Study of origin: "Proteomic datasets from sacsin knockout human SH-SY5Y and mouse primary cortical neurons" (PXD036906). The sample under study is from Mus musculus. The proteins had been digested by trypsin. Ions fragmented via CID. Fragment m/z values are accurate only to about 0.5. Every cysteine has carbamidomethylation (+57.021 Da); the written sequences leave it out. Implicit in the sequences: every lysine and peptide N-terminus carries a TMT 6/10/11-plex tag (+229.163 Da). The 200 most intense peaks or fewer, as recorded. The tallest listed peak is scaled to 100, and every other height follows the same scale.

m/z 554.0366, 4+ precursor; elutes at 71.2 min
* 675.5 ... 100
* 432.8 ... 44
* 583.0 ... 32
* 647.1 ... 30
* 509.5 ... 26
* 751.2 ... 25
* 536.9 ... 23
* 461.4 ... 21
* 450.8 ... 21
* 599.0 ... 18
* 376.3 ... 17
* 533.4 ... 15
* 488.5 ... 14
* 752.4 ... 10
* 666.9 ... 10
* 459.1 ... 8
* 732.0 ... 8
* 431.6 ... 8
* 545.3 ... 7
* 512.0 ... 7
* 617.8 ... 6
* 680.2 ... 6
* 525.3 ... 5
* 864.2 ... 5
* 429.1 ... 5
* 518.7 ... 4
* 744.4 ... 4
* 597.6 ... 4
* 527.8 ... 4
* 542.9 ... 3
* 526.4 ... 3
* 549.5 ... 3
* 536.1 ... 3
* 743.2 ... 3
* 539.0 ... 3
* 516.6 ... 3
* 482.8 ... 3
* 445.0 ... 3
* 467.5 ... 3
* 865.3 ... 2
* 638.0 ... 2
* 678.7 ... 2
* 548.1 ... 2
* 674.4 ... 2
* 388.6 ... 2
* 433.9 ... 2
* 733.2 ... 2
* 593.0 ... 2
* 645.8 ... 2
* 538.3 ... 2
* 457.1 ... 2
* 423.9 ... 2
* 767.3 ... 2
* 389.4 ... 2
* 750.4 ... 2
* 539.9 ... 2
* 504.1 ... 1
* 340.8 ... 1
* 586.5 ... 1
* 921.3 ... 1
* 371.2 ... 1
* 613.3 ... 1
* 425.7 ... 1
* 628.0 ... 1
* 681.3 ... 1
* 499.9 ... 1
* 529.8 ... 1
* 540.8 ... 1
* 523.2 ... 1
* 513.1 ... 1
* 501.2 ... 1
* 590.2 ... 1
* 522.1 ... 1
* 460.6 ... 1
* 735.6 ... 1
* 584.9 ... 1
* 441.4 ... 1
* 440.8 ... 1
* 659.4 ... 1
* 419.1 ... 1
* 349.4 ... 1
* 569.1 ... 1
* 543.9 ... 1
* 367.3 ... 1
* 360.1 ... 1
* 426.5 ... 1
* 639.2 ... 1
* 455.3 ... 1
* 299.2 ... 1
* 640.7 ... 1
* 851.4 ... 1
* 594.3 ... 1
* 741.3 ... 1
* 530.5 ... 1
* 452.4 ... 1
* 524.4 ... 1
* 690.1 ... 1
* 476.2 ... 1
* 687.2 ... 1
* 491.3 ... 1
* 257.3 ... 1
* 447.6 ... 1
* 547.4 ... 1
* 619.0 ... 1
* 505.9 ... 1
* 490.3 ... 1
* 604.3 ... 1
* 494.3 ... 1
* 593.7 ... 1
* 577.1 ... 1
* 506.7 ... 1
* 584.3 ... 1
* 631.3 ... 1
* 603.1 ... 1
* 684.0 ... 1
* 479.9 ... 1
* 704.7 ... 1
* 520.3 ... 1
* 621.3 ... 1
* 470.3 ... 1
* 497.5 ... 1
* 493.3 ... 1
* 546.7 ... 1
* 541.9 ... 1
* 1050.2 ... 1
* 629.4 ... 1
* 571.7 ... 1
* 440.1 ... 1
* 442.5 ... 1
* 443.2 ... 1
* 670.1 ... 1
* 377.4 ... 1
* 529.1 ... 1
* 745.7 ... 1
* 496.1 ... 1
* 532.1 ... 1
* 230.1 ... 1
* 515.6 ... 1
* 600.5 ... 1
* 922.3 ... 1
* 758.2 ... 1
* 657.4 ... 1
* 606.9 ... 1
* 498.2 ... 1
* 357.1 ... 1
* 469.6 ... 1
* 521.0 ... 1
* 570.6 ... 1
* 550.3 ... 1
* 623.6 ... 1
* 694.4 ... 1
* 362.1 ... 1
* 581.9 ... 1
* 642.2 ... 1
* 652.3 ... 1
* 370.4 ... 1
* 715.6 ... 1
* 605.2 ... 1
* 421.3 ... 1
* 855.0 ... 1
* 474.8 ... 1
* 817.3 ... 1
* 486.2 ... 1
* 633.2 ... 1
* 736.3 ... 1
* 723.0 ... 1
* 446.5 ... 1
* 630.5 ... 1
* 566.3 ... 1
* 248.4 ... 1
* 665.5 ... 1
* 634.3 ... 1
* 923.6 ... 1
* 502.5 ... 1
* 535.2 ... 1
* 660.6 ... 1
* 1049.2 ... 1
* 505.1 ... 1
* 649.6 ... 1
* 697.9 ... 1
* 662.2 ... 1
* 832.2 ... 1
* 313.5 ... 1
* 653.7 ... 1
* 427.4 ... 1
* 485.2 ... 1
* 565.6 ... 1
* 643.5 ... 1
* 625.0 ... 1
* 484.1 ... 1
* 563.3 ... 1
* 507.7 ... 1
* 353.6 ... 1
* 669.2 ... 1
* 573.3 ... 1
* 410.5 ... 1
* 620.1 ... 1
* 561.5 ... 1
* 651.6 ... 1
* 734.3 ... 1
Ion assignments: 675.5 -> y9++; 432.8 -> b6++; 583.0 -> y7++; 647.1 -> y8++; 509.5 -> y6++; 751.2 -> b5; 461.4 -> b7++; 450.8 -> y9+++; 599.0 -> b9++; 376.3 -> y1 or b5++; 488.5 -> y10+++; 666.9 -> y9-NH3++; 732.0 -> y10++; 680.2 -> b4; 525.3 -> b8++; 864.2 -> b6; 429.1 -> y5++; 865.3 -> b6 13C; 678.7 -> b10++; 681.3 -> b4 13C
Interpretation: SAYEALGQFCCALHK, high
Mods: only the fixed ones | Error: -0.1 ppm | Share of listed intensity explained: 61% | Cleavages seen: 7 of 14 | Protein match: Importin-4 (Ipo4, Q8VI75) | Neutral mass: 2212.117 Da